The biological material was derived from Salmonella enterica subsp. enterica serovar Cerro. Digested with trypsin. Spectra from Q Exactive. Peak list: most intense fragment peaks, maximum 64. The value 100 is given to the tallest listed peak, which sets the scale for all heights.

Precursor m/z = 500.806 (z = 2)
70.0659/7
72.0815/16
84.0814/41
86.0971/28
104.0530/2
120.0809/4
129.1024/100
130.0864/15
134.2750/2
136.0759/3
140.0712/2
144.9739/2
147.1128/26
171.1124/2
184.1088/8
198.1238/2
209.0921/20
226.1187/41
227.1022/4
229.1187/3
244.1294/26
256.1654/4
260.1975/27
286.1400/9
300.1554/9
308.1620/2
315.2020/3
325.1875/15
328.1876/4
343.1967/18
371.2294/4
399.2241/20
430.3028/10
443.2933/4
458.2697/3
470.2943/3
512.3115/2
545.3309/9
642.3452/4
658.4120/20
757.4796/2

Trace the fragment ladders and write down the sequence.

The 2+ precursor at m/z 500.806 corresponds to a neutral mass of 999.597 Da.

y series, reading in from the C-terminus, initial value water plus a proton (19.018):
y1 147.1128: +128.0950 = K
y2 260.1975: +113.0847 = L/I
y4 430.3028: +170.1053 = a gap consistent with A + V, or G + L/I
y5 545.3309: +115.0281 = D
y6 658.4120: +113.0811 = L/I
y7 757.4796: +99.0676 = V
Step from the final y ion to the whole peptide (MH+): 243.13 = a gap consistent with D + K, or R + S

Beginning at a proton (1.007), read the b ions from the N-terminus:
b2 244.1294: +243.1221 = a gap consistent with D + K, or R + S
b3 343.1967: +99.0673 = V
b? 642.3452: +299.1485 = a gap consistent with L/I + W
Spacing between the final b ion and MH+ minus water: 340.25 = an unread stretch

Joining the ladders at b 642.3452 and y 430.3028: 71.04 = A
Joining the ladders at b 642.3452 and y 260.1975: 99.07 = V

These steps get as far as <243.1221>VLDAVLK, leaving the gaps open. Each L may be isoleucine.

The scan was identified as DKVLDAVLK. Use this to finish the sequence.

243.1221 Da is DK, whose residues add up to 243.122.
Whole peptide: calculated 999.596 Da, measured 999.597.

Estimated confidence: very high, 99%
Marked peaks: [(72.0815, "imm(V)"), (84.0814, "imm(K-17)"), (86.0971, "imm(L/I)"), (129.1024, "y(1)-18"), (130.0864, "y(1)-17"), (147.1128, "y(1)"), (171.1124, "int(AV)"), (226.1187, "b(2)-18"), (227.1022, "b(2)-17"), (229.1187, "int(LD)"), (244.1294, "b(2)"), (260.1975, "y(2)"), (286.1400, "int(DAV)"), (300.1554, "int(LDA)"), (315.2020, "a(3)"), (325.1875, "b(3)-18"), (328.1876, "int(VLD)"), (343.1967, "b(3)"), (399.2241, "int(VLDA)"), (430.3028, "y(4)"), (443.2933, "y(8)^2"), (545.3309, "y(5)"), (642.3452, "b(6)"), (658.4120, "y(6)"), (757.4796, "y(7)")]